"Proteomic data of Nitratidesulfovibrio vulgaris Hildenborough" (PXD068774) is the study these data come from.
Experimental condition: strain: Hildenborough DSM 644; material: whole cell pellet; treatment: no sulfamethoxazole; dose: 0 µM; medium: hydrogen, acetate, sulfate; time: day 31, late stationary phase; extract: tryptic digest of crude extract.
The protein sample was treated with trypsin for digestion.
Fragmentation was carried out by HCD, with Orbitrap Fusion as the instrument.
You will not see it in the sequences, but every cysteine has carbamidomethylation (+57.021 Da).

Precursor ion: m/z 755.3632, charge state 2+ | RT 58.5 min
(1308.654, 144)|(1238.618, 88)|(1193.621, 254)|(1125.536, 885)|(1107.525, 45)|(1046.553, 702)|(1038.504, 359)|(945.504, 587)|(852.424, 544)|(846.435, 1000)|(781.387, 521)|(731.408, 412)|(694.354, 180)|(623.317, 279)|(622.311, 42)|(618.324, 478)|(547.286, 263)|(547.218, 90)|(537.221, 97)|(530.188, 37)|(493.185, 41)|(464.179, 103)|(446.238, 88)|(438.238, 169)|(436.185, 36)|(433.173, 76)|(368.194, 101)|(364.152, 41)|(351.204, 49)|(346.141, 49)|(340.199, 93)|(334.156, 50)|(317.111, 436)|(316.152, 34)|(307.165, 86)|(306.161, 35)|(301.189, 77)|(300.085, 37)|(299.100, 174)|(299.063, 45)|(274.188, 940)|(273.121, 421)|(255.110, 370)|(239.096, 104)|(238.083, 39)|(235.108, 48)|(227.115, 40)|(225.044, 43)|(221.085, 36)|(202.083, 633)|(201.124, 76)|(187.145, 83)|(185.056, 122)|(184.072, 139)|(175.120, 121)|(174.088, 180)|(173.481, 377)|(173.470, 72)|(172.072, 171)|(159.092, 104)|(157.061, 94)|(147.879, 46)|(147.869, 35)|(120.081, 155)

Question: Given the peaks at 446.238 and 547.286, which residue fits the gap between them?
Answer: Observed 101.048, residue mass 101.048, matched to threonine (T).

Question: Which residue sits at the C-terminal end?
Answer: Residue: arginine (R).

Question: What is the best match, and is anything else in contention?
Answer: NSDFTVDLATGDVR
Conf.: 0.99

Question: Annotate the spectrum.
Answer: immonium F (120.081), a2 (174.088), y1 (175.120), b2-H2O (184.072), b2-NH3 (185.056), internal TV (201.124), b2 (202.083), y2 (274.188), b3-H2O (299.100), b3-NH3 (300.085), internal TVD (316.152), b3 (317.111), internal DFT-H2O (346.141), internal DFT (364.152), a4 (436.185), y4 (446.238), b4 (464.179), b5-H2O (547.218), y5 (547.286), y6 (618.324), y7 (731.408), y8 (846.435), y9 (945.504), y10 (1046.553), y11 (1193.621), y12 (1308.654)
Probable co-eluting peptide: GNTISWASAGQSGFK, 2+, precursor 755.87. Ions: b2 (172.072), b3 (273.121), y3 (351.204), y4 (438.238), y6 (623.317), y7 (694.354), y8 (781.387), y9 (852.424), y10 (1038.504), y11 (1125.536), y12 (1238.618)